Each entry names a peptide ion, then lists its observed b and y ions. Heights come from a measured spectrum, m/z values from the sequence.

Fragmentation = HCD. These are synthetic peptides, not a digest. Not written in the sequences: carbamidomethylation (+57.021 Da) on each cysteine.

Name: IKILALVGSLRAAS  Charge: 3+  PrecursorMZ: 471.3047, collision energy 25
106.050 6 y1
177.087 1 y2
242.186 3 b2
302.674 3 y6^2
326.741 6 b6^2
331.185 5 y7^2
355.270 2 b3
376.276 4 b7^2
380.719 7 y8^2
404.225 7 y4
468.354 2 b4
517.309 10 y5
539.392 21 b5
582.895 2 b11^2
604.341 19 y6
618.414 5 b12^2
649.911 1 y13^2
652.476 57 b6
653.932 3 b13^2
661.363 100 y7
751.544 6 b7
760.431 14 y8
808.565 2 b8

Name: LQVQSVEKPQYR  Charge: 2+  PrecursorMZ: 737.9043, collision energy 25
175.119 8 y1
242.150 78 b2
338.182 5 y2
341.218 23 b3
466.241 1 y3
469.277 11 b4
503.769 3 y8^2
556.309 11 b5
563.294 70 y4
567.799 28 y9^2
617.333 100 y10^2
655.377 10 b6
681.362 20 y11^2
691.389 42 y5
784.420 11 b7
820.431 44 y6
912.515 6 b8
919.500 22 y7
1006.532 57 y8
1134.590 39 y9
1233.659 40 y10
1300.690 4 b11

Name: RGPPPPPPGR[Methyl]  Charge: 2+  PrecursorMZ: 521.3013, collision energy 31
189.135 82 y1
214.130 48 b2
253.148 84 b5^2
269.161 7 y5^2
301.674 66 b6^2
317.687 17 y6^2
350.200 26 b7^2
366.214 40 y7^2
414.740 33 y8^2
440.262 7 y4
505.288 6 b5
537.314 8 y5
602.341 30 b6
634.367 39 y6
731.420 31 y7
828.473 100 y8
853.468 96 b9
885.494 91 y9

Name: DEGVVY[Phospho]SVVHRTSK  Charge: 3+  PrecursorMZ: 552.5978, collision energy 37
147.113 12 y1
234.145 10 y2
245.077 100 b2
302.098 73 b3
314.680 10 y5^2
335.193 14 y3
364.214 9 y6^2
401.167 5 b4
413.748 3 y7^2
457.264 17 y8^2
491.294 42 y4
578.779 70 y9^2
677.848 14 y11^2
706.358 66 y12^2
727.421 78 y6
826.489 23 y7
913.521 67 y8
1156.551 30 y9
1255.620 8 y10

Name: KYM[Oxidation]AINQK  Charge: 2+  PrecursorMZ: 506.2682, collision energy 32
147.113 60 y1
275.171 17 y2
292.166 23 b2
369.186 6 b6^2
389.214 66 y3
439.201 17 b3
442.221 9 y7^2
502.298 23 y4
510.238 26 b4
573.336 57 y5
623.322 51 b5
720.371 66 y6
737.365 37 b6
865.424 14 b7
883.434 100 y7

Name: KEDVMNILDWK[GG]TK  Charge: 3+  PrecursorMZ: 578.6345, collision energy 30
147.113 4 y1
248.160 14 y2
258.145 2 b2
302.144 3 b5^2
338.692 4 y4^2
359.165 11 b6^2
373.172 3 b3
396.206 3 y5^2
415.707 4 b7^2
452.748 7 y6^2
472.240 23 b4
490.298 29 y3
509.290 1 y7^2
603.281 23 b5
676.378 42 y4
717.324 70 b6
791.405 100 y5
803.401 3 y12^2
830.408 50 b7
904.489 45 y6
943.492 3 b8
1017.573 4 y7
1058.519 5 b9
1131.616 1 y8